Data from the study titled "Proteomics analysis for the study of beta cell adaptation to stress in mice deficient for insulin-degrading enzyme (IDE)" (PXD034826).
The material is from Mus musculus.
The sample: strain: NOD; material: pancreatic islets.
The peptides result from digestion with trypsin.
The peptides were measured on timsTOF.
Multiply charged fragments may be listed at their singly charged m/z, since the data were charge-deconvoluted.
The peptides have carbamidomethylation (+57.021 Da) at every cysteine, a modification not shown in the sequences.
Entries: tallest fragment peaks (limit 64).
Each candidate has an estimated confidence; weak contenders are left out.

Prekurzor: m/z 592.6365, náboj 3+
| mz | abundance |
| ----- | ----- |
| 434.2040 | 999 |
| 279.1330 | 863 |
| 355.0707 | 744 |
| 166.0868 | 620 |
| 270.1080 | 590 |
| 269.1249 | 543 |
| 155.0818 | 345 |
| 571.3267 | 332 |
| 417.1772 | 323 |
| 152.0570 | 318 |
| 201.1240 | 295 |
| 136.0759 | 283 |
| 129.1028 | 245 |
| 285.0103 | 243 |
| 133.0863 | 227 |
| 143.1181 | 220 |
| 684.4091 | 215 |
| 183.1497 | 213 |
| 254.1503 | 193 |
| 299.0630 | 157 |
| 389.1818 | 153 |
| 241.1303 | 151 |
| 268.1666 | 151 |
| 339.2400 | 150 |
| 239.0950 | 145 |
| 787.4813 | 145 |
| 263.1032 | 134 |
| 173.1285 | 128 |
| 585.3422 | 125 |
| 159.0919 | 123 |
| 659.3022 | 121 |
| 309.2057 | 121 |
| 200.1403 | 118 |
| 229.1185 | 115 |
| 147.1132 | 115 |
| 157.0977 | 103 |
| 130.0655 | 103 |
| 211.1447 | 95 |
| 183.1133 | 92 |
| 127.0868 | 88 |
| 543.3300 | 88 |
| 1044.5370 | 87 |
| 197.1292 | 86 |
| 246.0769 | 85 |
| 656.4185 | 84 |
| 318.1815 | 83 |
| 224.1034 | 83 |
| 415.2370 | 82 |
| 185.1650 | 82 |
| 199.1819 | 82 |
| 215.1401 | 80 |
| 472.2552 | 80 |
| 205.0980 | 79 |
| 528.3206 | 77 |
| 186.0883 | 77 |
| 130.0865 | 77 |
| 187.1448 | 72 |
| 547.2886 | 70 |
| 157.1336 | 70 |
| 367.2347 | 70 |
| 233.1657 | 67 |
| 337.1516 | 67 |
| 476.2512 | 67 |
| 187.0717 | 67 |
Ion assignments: 129.1028 a2; 157.0977 b2; 166.0868 y1; 254.1503 b3; 263.1032 y2-NH3; 268.1666 int. GPL; 269.1249 int. PGN; 318.1815 int. LGF; 337.1516 y3; 339.2400 a4; 367.2347 b4; 415.2370 int. PLGF; 417.1772 y4-NH3; 434.2040 y4; 528.3206 int. PLGFL; 543.3300 a6; 547.2886 y5; 571.3267 b6; 656.4185 a7; 684.4091 b7; 1044.5370 b11
Proposed peptides: {"VGPLGFLSTGDANLPGNF": "99%"}
Mods: none
Formula: C81H122N20O25
Calculated mass: 1774.8890 Da
Error: -0.7 ppm
Backbone bonds with an ion: 10 of 17
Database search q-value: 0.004
Source protein: Bile salt-activated lipase (Cel, Q64285)
Residues: 165-182
Organism: Mus musculus
Measured neutral mass: 1774.888 Da
Peptide ends: one end was not made by the enzyme
Stretches of unproven order: V1-G2, G5-F6, S8-D11, A12-N13, G16-N17